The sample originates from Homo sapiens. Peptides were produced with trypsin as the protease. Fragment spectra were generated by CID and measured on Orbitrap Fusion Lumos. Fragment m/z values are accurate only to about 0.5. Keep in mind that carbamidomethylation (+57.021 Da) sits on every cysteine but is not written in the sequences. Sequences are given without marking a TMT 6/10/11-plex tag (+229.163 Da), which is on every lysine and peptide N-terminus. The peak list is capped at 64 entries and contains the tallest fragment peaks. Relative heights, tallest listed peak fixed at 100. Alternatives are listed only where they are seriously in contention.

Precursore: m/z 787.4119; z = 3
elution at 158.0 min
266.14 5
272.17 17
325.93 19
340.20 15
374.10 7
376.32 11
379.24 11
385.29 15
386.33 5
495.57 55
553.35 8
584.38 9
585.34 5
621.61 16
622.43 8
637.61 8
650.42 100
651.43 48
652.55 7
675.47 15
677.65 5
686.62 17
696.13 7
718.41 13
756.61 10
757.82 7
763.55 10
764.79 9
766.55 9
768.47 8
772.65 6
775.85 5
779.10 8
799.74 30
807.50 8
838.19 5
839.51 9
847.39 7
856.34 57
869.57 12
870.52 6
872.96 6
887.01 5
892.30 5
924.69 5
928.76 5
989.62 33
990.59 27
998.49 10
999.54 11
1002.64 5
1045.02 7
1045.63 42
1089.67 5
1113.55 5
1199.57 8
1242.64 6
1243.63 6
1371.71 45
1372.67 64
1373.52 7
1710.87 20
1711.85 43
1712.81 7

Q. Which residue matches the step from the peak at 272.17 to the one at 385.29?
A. They sit 113.12 apart, and that matches leucine or isoleucine (L/I) (residue mass 113.08).

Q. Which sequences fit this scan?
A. GPSIGDIEDEEPELPPAIPR 99%

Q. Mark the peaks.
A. {"y2": 272.17, "y3": 385.29, "y5": 553.35, "y6": 650.42, "y6^2+": 325.93, "y7": 763.55, "y9": 989.62, "y9^2+": 495.57, "b4": 584.38, "b6": 756.61, "b7": 869.57, "b8": 998.49, "b9": 1113.55, "b10": 1242.64, "b10^2+": 621.61, "b11": 1371.71, "b11^2+": 686.62, "b13^2+": 799.74, "b14": 1710.87, "b14^2+": 856.34, "b18^2+": 1045.02, "y3 isotope": 386.33, "b4 isotope": 585.34, "y6 isotope": 651.43, "b7 isotope": 870.52, "b10 isotope": 1243.63}

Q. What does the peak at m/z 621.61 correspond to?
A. The ion observed at m/z 621.61 is b10^2+. It represents the first 10 residues (GPSIGDIEDE), charge 2+.

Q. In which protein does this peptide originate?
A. Mitogen-activated protein kinase kinase kinase kinase 1 (MAP4K1, Q92918), residues 297 to 316.

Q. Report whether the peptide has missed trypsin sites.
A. The peptide contains none.

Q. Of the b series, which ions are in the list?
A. b4, b6, b7, b8, b9, b10, b11, b13, b14 and b18.